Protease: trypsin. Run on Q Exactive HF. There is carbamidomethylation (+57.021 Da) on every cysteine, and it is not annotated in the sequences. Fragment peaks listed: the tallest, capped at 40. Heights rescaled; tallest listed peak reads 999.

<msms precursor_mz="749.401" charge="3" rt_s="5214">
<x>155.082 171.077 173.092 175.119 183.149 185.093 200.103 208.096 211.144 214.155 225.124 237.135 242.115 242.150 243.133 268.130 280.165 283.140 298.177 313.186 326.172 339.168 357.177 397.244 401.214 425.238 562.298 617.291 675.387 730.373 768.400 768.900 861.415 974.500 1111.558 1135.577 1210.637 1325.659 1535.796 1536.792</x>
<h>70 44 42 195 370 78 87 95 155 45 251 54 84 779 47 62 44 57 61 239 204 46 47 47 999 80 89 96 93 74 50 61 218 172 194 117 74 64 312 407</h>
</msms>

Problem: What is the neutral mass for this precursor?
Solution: 2245.181 Da, where the mass equals 3 times (m/z − 1.00728).

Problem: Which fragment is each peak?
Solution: 175.119 y(1) +R; 401.214 y(3) +PE; 617.291 y(5) +TD; 730.373 y(6) +I; 861.415 y(7) +M; 974.500 y(8) +L; 1111.558 y(9) +H; 1210.637 y(10) +V; 1325.659 y(11) +D; 1535.796 y(13) +PL; 768.400 y(13)^2; 242.150 b(2) +IQ; 313.186 b(3) +A; 357.177 y(6)-NH3^2; 225.124 b(2)-NH3; 214.155 a(2); 155.082 int AT-H2O; 173.092 int AT; 183.149 int PI-CO; 185.093 int SP; 200.103 int QA; 211.144 int PI; 237.135 int VH; 280.165 int SPI-H2O; 298.177 int SPI; 326.172 int PLD; 425.238 int PLDV; 562.298 int PLDVH; 675.387 int PLDVHL; 768.900 y(13)^2 iso1; 1536.792 y(13) iso1

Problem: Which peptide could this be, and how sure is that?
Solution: IQATSPIPLDVHLMITDPER
Assignment confidence: 99%